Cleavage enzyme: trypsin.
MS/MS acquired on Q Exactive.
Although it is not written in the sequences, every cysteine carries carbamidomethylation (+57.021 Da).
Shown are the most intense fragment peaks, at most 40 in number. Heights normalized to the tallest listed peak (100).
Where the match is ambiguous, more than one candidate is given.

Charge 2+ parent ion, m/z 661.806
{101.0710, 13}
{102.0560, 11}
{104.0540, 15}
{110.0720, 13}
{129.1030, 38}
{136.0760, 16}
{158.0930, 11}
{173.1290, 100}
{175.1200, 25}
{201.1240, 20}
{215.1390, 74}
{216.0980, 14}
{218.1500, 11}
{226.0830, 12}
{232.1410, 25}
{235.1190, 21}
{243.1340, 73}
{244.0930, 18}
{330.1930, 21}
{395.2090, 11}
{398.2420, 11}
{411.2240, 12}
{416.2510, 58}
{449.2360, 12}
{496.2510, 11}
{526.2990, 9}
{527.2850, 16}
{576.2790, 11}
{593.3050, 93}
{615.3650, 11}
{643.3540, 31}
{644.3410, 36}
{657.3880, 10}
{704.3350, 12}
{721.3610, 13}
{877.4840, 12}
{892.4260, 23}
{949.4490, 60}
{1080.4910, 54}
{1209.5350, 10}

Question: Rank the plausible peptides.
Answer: {"IEMGGNQPTYGR": 0.90}

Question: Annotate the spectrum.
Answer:
mz,ion
101.0710,Q immonium
102.0560,E immonium
104.0540,M immonium
136.0760,Y immonium
158.0930,y1-NH3
175.1200,y1
215.1390,a2
232.1410,y2
243.1340,b2
395.2090,y3
496.2510,y4
576.2790,y5-NH3
593.3050,y5
704.3350,y6-NH3
721.3610,y6
892.4260,y8
949.4490,y9
1080.4910,y10
1209.5350,y11

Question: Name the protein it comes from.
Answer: Eukaryotic translation initiation factor 5B (NCU05270, Q7S829), residues 1045 to 1056.

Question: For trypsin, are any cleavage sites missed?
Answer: Zero.

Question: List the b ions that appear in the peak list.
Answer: b2.

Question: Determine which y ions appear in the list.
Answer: y1, y2, y3, y4, y5, y6, y8, y9, y10 and y11.